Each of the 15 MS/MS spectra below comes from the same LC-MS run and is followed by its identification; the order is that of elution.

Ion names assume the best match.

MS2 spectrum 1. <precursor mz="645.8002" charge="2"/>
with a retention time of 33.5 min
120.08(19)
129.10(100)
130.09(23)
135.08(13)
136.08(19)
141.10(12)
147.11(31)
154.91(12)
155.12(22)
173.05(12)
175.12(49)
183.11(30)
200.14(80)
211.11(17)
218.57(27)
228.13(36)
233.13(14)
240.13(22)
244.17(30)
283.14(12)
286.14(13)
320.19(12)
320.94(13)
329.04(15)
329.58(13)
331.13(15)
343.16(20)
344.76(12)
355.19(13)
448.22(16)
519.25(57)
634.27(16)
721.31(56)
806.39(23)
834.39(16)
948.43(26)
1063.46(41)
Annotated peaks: 175.12 (y(1)), 448.22 (y(4)), 519.25 (y(5)), 634.27 (y(6)), 721.31 (y(7)), 834.39 (y(8)), 948.43 (y(9)), 1063.46 (y(10)), 228.13 (b(2)), 343.16 (b(3)), 211.11 (b(2)-NH3), 200.14 (a(2))
Assignment: NLDNLSDAGSER
How sure: 0.99

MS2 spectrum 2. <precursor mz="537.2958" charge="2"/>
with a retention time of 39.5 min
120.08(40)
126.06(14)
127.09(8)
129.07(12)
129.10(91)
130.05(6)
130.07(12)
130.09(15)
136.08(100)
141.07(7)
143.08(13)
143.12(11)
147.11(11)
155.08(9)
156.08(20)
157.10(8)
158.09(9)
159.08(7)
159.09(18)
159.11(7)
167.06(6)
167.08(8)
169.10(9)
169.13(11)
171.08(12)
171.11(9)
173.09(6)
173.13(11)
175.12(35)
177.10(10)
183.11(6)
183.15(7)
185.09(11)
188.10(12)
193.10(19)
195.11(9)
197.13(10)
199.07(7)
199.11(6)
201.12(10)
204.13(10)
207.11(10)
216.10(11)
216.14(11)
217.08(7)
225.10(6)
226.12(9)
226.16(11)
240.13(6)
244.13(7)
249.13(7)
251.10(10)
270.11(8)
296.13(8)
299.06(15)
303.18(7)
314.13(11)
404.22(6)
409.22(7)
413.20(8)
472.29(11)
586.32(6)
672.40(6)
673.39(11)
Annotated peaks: 147.11 (y(1)), 204.13 (y(2)), 404.22 (y(4)), 673.39 (y(7)), 159.08 (b(2)), 129.10 (y(1)-H2O), 130.09 (y(1)-NH3), 141.07 (b(2)-H2O), 270.11 (b(3)-H2O)
Assignment: ASELGIVAEGK
How sure: 0.90

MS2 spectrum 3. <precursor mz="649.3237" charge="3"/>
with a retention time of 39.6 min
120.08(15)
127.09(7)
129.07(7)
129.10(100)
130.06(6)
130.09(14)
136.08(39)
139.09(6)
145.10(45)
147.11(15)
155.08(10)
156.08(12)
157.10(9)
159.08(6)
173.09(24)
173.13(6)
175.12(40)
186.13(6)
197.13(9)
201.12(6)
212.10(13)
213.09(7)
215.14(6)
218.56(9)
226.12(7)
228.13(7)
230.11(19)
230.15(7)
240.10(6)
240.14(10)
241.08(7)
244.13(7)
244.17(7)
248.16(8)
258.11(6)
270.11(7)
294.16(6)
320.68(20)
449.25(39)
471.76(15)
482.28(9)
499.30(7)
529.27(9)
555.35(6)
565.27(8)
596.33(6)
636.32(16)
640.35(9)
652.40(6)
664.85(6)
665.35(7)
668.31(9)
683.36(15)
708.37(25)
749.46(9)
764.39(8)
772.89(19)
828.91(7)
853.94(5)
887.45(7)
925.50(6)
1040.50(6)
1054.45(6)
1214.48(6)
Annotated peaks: 175.12 (y(1)), 499.30 (y(4)), 471.76 (y(8) 2+), 529.27 (y(9) 2+), 664.85 (y(12) 2+), 708.37 (y(13) 2+), 772.89 (y(14) 2+), 887.45 (y(16) 2+), 173.09 (b(2)), 482.28 (y(4)-NH3), 596.33 (y(5)-NH3), 683.36 (y(6)-NH3), 925.50 (y(8)-NH3), 1040.50 (y(9)-NH3), 155.08 (b(2)-H2O), 145.10 (a(2))
Assignment: TATQESGTLDEISNPARR
How sure: 0.90

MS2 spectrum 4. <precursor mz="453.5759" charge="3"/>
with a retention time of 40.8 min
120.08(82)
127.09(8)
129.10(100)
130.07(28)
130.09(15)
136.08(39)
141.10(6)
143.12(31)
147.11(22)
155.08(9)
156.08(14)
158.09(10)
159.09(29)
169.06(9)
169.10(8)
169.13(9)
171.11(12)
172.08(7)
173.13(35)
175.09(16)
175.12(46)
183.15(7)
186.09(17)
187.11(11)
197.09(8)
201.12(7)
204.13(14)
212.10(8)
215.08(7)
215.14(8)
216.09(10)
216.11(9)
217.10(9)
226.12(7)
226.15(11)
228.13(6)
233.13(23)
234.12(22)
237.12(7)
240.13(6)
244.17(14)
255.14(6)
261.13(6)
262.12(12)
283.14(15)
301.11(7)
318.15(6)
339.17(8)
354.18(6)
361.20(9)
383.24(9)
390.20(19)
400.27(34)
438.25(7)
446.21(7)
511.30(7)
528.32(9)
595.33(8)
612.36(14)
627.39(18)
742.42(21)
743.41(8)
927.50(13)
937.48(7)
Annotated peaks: 175.12 (y(1)), 400.27 (y(3)), 528.32 (y(4)), 627.39 (y(5)), 742.42 (y(6)), 927.50 (y(8)), 262.12 (b(2)), 158.09 (y(1)-NH3), 383.24 (y(3)-NH3), 511.30 (y(4)-NH3), 234.12 (a(2)), 228.13 (int(GIG)), 301.11 (int(GQD)), 120.08 (Imm-F)
Assignment: NFGIGQDVQPKR
How sure: 0.99

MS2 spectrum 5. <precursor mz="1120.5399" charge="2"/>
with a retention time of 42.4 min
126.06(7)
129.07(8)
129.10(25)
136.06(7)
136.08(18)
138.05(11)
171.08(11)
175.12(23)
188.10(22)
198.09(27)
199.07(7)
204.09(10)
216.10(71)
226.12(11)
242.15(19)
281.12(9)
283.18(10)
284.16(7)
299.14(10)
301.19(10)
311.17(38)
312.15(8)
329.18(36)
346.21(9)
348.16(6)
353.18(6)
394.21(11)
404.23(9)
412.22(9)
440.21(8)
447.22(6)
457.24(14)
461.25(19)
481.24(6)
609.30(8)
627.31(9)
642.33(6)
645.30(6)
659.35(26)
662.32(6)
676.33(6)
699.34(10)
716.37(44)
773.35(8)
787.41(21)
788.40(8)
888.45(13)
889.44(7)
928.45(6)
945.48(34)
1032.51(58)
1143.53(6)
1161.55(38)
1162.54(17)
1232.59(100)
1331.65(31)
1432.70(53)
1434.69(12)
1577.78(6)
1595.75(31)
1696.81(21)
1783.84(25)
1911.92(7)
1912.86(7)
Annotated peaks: 175.12 (y(1)), 404.23 (y(4)), 461.25 (y(5)), 659.35 (y(7)), 716.37 (y(8)), 787.41 (y(9)), 888.45 (y(10)), 945.48 (y(11)), 1032.51 (y(12)), 1161.55 (y(13)), 1232.59 (y(14)), 1331.65 (y(15)), 1432.70 (y(16)), 1696.81 (y(18)), 1783.84 (y(19)), 1911.92 (y(20)), 216.10 (b(2)), 329.18 (b(3)), 457.24 (b(4)), 642.33 (y(7)-NH3), 699.34 (y(8)-NH3), 928.45 (y(11)-NH3), 1143.53 (y(13)-H2O), 198.09 (b(2)-H2O), 199.07 (b(2)-NH3), 311.17 (b(3)-H2O), 312.15 (b(3)-NH3), 440.21 (b(4)-NH3), 627.31 (b(6)-H2O), 188.10 (a(2)), 301.19 (a(3)), 129.07 (int(AG)), 226.12 (int(AGP)), 242.15 (int(LQ)), 136.08 (Imm-Y)
Assignment: NTLQSTYTVAESGTAGPTGGATR
How sure: 0.99

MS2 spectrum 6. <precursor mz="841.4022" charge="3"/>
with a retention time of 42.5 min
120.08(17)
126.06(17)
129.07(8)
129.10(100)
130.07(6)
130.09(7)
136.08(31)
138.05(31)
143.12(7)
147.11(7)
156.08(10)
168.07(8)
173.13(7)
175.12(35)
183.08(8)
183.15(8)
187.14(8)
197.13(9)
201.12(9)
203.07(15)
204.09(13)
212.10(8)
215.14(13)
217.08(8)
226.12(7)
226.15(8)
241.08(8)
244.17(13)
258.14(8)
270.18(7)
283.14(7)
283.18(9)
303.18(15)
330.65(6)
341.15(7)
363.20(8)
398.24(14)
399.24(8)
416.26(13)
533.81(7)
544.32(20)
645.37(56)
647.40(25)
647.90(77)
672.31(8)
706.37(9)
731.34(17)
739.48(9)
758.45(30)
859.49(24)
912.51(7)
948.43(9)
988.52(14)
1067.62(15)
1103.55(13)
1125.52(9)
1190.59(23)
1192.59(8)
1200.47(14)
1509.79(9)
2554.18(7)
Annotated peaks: 175.12 (y(1)), 303.18 (y(2)), 416.26 (y(3)), 544.32 (y(4)), 645.37 (y(5)), 758.45 (y(6)), 859.49 (y(7)), 988.52 (y(8)), 1103.55 (y(9)), 1190.59 (y(10)), 399.24 (y(3)-NH3)
Assignment: SKEDLNEASDSGVSDETITQLQR
How sure: 0.90

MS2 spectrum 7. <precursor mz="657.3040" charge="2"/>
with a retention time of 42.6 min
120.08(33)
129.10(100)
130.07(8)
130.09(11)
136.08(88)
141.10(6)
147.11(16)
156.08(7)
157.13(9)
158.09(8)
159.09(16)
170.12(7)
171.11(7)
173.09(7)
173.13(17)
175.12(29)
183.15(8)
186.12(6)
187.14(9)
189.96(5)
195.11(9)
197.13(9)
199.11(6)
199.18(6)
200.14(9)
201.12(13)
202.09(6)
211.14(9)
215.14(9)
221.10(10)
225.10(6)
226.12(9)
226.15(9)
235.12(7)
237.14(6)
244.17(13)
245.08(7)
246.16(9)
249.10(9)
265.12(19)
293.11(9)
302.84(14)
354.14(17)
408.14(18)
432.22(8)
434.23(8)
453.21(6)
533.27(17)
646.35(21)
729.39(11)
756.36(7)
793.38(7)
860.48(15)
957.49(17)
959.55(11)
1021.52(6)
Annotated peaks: 175.12 (y(1)), 246.16 (y(2)), 432.22 (y(4)), 533.27 (y(5)), 646.35 (y(6)), 793.38 (y(7)), 293.11 (b(2)), 408.14 (b(3)), 158.09 (y(1)-NH3), 957.49 (y(9)-CH4SO), 265.12 (a(2)), 136.08 (Imm-Y)
Assignment: YEDLM[Oxidation]ITGEAR
How sure: 0.99

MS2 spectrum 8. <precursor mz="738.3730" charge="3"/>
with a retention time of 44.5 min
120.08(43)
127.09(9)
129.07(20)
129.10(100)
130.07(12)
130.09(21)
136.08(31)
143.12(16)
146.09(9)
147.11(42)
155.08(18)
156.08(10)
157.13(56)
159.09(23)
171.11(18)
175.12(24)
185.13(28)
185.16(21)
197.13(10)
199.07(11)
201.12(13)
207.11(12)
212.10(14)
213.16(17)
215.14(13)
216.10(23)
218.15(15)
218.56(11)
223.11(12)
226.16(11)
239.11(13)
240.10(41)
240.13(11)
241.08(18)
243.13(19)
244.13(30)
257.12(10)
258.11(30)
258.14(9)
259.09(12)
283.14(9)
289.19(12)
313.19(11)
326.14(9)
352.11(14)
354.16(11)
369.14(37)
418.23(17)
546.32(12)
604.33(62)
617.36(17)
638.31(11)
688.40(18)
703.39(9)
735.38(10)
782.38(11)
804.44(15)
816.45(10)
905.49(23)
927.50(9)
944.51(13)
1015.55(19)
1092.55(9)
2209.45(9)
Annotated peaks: 147.11 (y(1)), 218.15 (y(2)), 289.19 (y(3)), 418.23 (y(4)), 546.32 (y(5)), 617.36 (y(6)), 688.40 (y(7)), 816.45 (y(8)), 944.51 (y(9)), 1015.55 (y(10)), 185.13 (b(2)), 313.19 (b(3)), 129.10 (y(1)-H2O), 130.09 (y(1)-NH3), 201.12 (y(2)-NH3), 927.50 (y(9)-NH3), 157.13 (a(2))
Assignment: ALQQELEEQEAQQAAKEAAK
How sure: 0.99

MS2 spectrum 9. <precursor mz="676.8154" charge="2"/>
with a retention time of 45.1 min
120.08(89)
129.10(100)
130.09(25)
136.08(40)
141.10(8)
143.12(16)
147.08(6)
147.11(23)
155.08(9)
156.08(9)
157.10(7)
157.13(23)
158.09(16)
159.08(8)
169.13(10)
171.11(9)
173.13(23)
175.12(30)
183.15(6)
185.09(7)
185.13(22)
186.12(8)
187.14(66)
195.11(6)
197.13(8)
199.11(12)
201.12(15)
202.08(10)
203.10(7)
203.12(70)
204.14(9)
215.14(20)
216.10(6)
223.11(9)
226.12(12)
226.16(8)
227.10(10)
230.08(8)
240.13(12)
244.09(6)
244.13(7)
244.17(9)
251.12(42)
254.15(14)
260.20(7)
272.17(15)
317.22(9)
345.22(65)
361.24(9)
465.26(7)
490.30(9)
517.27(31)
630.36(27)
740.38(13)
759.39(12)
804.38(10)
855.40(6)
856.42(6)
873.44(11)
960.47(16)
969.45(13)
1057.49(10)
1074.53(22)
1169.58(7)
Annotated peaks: 175.12 (y(1)), 345.22 (y(3)), 517.27 (y(5)), 630.36 (y(6)), 759.39 (y(7)), 873.44 (y(8)), 960.47 (y(9)), 1074.53 (y(10)), 158.09 (y(1)-NH3), 856.42 (y(8)-NH3), 1057.49 (y(10)-NH3), 251.12 (a(2)), 230.08 (int(GDG)), 120.08 (Imm-F)
Assignment: FMNSNEIGDGIR
How sure: 0.99
Apparently also in the isolation window: IASLNDSYETLK [z=2] - 147.11 (y(1)), 185.13 (b(2)), 260.20 (y(2)), 361.24 (y(3)), 740.38 (y(6)), 969.45 (y(8)), 1169.58 (y(10))

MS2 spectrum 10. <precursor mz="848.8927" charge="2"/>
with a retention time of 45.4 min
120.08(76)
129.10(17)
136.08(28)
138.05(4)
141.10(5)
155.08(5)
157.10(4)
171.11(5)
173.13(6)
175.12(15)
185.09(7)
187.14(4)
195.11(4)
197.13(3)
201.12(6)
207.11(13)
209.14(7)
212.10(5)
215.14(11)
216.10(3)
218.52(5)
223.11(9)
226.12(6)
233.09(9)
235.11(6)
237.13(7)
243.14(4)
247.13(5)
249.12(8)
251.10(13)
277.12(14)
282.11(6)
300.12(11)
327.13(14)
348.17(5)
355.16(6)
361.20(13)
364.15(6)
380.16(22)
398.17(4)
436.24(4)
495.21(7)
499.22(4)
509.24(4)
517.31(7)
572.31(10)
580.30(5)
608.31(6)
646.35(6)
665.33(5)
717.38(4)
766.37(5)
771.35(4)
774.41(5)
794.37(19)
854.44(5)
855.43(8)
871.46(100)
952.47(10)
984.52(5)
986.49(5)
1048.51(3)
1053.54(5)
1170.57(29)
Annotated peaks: 175.12 (y(1)), 517.31 (y(4)), 646.35 (y(5)), 717.38 (y(6)), 774.41 (y(7)), 871.46 (y(8)), 436.24 (y(8) 2+), 986.49 (y(9)), 1170.57 (y(11)), 251.10 (b(2)), 398.17 (b(3)), 854.44 (y(8)-NH3), 233.09 (b(2)-H2O), 380.16 (b(3)-H2O), 223.11 (a(2)), 155.08 (int(PG)), 157.10 (int(PS-CO)), 185.09 (int(PS)), 187.14 (int(LT-CO)), 197.13 (int(LT-H2O)), 207.11 (int(SF-CO)), 215.14 (int(LT)), 226.12 (int(PGA)), 235.11 (int(SF)), 249.12 (int(FE-CO)), 277.12 (int(FE)), 282.11 (int(PSD-H2O)), 300.12 (int(PSD)), 355.16 (int(PGAE)), 364.15 (int(SFE)), 120.08 (Imm-F), 136.08 (Imm-Y)
Assignment: YSFEPSDPGAEQLTR
How sure: 0.99

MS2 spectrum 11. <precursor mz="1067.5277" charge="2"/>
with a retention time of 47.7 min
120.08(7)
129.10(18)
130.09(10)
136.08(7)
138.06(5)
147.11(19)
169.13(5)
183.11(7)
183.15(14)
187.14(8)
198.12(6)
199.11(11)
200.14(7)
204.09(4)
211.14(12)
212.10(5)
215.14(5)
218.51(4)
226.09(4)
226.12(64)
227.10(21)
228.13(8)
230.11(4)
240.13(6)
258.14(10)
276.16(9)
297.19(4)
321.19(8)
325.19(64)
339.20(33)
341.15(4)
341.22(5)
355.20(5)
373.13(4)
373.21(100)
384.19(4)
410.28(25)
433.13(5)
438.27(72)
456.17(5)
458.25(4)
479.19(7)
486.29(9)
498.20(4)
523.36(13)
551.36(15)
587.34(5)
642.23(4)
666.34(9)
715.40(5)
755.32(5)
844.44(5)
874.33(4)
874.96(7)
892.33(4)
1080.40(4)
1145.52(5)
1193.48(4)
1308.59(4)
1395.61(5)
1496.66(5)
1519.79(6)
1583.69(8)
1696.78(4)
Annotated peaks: 147.11 (y(1)), 276.16 (y(2)), 373.21 (y(3)), 486.29 (y(4)), 587.34 (y(5)), 715.40 (y(6)), 844.44 (y(7)), 1145.52 (y(10)), 1308.59 (y(11)), 1395.61 (y(12)), 1496.66 (y(13)), 1583.69 (y(14)), 1696.78 (y(15)), 211.14 (b(2)), 339.20 (b(3)), 438.27 (b(4)), 551.36 (b(5)), 129.10 (y(1)-H2O), 130.09 (y(1)-NH3), 258.14 (y(2)-H2O), 355.20 (y(3)-H2O), 321.19 (b(3)-H2O), 183.15 (a(2)), 410.28 (a(4)), 523.36 (a(5)), 187.14 (int(TI-CO)), 198.12 (int(PQ-CO)), 199.11 (int(PE-CO)), 200.14 (int(QV-CO)), 212.10 (int(QT-H2O)), 215.14 (int(TI)), 226.12 (int(PQ)), 227.10 (int(PE)), 228.13 (int(QV)), 230.11 (int(QT)), 325.19 (int(PQV)), 341.22 (int(QVI)), 136.08 (Imm-Y)
Assignment: LPQVISTSYGEDEQTIPEK
How sure: 0.99

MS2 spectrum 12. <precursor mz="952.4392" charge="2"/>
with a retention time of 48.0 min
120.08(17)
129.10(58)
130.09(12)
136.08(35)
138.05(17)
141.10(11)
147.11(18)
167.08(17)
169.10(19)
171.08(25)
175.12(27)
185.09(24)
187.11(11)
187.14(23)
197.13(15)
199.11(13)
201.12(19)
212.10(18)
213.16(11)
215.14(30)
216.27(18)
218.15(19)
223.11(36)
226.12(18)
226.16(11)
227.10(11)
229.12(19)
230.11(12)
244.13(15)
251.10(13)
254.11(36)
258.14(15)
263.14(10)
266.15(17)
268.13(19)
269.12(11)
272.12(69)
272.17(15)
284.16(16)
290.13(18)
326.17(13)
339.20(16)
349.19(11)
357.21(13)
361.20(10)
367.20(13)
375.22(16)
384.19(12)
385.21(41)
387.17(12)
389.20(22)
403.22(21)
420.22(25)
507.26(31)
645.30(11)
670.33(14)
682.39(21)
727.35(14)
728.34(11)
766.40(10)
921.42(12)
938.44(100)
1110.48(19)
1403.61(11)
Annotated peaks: 147.11 (y(1)), 218.15 (y(2)), 349.19 (y(3)), 420.22 (y(4)), 507.26 (y(5)), 727.35 (y(7)), 938.44 (y(9)), 1110.48 (y(11)), 290.13 (b(3)), 403.22 (b(4)), 129.10 (y(1)-H2O), 130.09 (y(1)-NH3), 201.12 (y(2)-NH3), 921.42 (y(9)-NH3), 171.08 (b(2)-H2O), 272.12 (b(3)-H2O), 385.21 (b(4)-H2O), 375.22 (a(4)), 269.12 (int(PNG)), 136.08 (Imm-Y)
Assignment: TSTLVEYGDPNGYSAMAK
How sure: 0.99

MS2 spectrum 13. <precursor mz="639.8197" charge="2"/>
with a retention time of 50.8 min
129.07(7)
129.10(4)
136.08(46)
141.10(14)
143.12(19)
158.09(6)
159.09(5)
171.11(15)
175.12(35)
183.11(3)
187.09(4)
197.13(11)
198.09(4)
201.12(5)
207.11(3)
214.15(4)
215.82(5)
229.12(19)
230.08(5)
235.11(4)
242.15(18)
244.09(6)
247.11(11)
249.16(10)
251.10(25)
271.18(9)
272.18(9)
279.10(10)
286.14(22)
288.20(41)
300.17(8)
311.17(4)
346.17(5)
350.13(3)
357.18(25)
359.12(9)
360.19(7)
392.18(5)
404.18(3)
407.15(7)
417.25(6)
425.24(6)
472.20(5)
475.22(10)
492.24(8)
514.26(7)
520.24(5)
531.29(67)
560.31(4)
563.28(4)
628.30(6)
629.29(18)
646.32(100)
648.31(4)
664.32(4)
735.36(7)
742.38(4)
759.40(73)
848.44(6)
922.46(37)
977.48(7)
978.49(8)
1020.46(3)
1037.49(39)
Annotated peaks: 175.12 (y(1)), 922.46 (y(8)), 1037.49 (y(9)), 242.15 (b(2)), 357.18 (b(3)), 158.09 (y(1)-NH3), 1020.46 (y(9)-NH3), 214.15 (a(2)), 350.13 (int(ADY)), 136.08 (Imm-Y)
Assignment: QLDSLPADYTR
How sure: 0.90

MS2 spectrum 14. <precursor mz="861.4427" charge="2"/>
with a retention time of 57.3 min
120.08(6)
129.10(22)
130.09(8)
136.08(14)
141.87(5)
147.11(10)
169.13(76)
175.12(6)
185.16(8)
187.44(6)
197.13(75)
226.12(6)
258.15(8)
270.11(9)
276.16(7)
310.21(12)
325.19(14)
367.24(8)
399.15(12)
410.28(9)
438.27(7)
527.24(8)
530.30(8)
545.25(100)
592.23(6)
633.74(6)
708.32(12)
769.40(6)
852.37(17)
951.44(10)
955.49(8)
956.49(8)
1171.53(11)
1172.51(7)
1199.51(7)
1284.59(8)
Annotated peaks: 147.11 (y(1)), 276.16 (y(2)), 545.25 (y(5)), 708.32 (y(6)), 852.37 (y(8)), 951.44 (y(9)), 1171.53 (y(11)), 1284.59 (y(12)), 438.27 (b(5)), 129.10 (y(1)-H2O), 130.09 (y(1)-NH3), 258.15 (y(2)-H2O), 527.24 (y(5)-H2O), 410.28 (a(5)), 169.13 (int(PV-CO)), 197.13 (int(PV)), 270.11 (int(PGD)), 310.21 (int(IPV)), 399.15 (int(PGDE)), 530.30 (int(PVIGY)), 136.08 (Imm-Y)
Assignment: AGIPVIGYVGSYPGDEK
How sure: 0.99

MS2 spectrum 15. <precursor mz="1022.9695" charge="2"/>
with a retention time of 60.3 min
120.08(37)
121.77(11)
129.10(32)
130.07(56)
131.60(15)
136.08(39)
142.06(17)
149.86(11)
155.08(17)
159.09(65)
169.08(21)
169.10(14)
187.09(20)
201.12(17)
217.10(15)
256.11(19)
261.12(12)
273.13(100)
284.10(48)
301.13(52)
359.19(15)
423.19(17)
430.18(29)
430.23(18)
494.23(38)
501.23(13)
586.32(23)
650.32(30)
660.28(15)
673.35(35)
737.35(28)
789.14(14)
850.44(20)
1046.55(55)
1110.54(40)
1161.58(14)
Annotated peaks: 423.19 (y(3)), 494.23 (y(4)), 650.32 (y(6)), 737.35 (y(7)), 850.44 (y(8)), 1110.54 (y(10)), 301.13 (b(2)), 430.18 (b(3)), 129.10 (y(1)-H2O), 359.19 (y(3)-CH4SO), 430.23 (y(4)-CH4SO), 673.35 (y(7)-CH4SO), 1046.55 (y(10)-CH4SO), 1161.58 (y(11)-CH4SO), 284.10 (b(2)-NH3), 273.13 (a(2)), 201.12 (int(LS)), 261.12 (int(PY)), 120.08 (Imm-F), 136.08 (Imm-Y), 159.09 (Imm-W)
Assignment: NWEGFSVDPYLSGVAM[Oxidation]EK
How sure: 0.90

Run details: Trypsin shaving of the conidial surface of four Aspergillus species (A. fumigatus, A. fischeri, A. oerlinghausenensis, A. lentulus) in resting and swollen (4 h germinated) conidia. The aim is to find surface proteins unique to A. fumigatus. Three biological replicates per species. Conditions of this sample: material: conidial surface peptides (trypsin shaving); medium: potato dextrose agar. Cleavage enzyme: trypsin. MS used: Q Exactive HF.